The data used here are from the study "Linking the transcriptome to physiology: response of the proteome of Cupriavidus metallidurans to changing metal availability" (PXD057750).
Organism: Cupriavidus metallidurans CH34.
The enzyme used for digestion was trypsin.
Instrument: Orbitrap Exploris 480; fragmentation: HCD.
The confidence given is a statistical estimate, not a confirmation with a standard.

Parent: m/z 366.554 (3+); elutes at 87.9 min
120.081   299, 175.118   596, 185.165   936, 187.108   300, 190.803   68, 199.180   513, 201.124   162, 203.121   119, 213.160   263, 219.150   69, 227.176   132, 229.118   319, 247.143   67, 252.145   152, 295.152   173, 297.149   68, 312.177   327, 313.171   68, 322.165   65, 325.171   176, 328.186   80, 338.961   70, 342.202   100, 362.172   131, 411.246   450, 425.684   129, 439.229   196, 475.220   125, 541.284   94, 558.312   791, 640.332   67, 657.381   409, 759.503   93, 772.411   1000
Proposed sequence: VLIDVFVHR
Confidence: 0.99
Other possibilities: none in contention
PTMs: none; Calculated monoisotopic mass: 1096.6393 Da; Backbone bonds with an ion: 7 of 8; Measured neutral mass: 1096.640 Da
What each peak is: 120.081: imm. F; 175.118: y1; 185.165: a2; 199.180: int. LI-CO; 201.124: int. ID-CO; 213.160: b2; 219.150: int. VF-CO; 227.176: int. LI; 229.118: int. ID; 247.143: int. VF; 295.152: y2-NH3; 312.177: y2; 328.186: int. IDV; 342.202: int. LID; 362.172: int. DVF; 411.246: y3; 541.284: y4-NH3; 558.312: y4; 657.381: y5; 772.411: y6